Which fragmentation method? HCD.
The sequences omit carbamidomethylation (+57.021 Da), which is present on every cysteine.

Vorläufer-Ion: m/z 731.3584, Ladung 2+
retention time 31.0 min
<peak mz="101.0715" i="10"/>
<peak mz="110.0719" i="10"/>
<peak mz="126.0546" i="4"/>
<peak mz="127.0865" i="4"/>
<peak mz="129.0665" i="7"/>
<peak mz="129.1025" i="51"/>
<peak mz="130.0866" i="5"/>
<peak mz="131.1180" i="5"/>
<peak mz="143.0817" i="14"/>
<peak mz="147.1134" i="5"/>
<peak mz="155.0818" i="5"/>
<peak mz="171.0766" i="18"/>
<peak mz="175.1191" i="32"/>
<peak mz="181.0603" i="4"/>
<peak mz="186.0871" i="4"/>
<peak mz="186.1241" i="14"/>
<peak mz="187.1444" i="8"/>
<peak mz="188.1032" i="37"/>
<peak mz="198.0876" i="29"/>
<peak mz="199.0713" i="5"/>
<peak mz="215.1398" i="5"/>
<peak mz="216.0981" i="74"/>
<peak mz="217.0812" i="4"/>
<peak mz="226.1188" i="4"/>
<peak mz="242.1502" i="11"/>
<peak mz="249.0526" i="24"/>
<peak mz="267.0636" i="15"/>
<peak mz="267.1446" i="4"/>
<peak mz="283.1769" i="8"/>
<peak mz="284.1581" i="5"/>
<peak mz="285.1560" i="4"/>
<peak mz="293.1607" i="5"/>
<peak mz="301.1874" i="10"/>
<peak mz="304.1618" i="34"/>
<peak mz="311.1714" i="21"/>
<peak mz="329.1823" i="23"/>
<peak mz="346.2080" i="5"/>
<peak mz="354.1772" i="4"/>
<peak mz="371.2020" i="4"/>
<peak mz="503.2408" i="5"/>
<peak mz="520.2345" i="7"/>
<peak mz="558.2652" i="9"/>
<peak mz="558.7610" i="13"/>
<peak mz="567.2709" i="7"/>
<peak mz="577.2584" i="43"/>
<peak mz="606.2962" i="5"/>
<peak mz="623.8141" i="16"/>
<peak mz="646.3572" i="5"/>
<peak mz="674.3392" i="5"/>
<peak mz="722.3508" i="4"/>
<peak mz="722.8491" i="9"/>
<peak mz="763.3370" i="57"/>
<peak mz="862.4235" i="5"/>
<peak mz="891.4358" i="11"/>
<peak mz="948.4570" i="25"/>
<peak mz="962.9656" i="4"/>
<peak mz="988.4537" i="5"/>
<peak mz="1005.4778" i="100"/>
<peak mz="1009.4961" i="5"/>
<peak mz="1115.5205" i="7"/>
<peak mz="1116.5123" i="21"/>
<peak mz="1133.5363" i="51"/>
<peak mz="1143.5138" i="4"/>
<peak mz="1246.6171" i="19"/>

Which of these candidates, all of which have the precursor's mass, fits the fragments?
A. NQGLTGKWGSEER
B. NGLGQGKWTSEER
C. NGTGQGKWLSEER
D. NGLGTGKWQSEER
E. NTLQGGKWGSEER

NTLQGGKWGSEER, labeled E. Tally of matched b and y ions: 8 for A, 5 for B, 4 for C, 5 for D and 16 for E.

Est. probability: 99%
Ion assignments: 1005.4778: y9; 216.0981: b2; 763.3370: y6; 1133.5363: y10; 577.2584: y5; 188.1032: a2; 304.1618: y2; 175.1191: y1; 198.0876: b2-H2O; 948.4570: y8; 329.1823: b3; 1116.5123: y10-NH3; 311.1714: b3-H2O; 1246.6171: y11; 623.8141: y11^2; 186.1241: int GK; 558.7610: y10-NH3^2; 242.1502: int LQ; 891.4358: y7; 101.0715: immonium Q; 301.1874: a3; 558.2652: y10-H2O^2; 722.8491: precursor-NH3^2; 187.1444: int TL-CO; 567.2709: y10^2; 520.2345: y4; 1115.5205: y10-H2O; 199.0713: b2-NH3; 674.3392: y12^2; 215.1398: int TL; 503.2408: y9^2; 988.4537: y9-NH3; 217.0812: int SE; 371.2020: int QGGK; 186.0871: int QG; 722.3508: precursor-H2O^2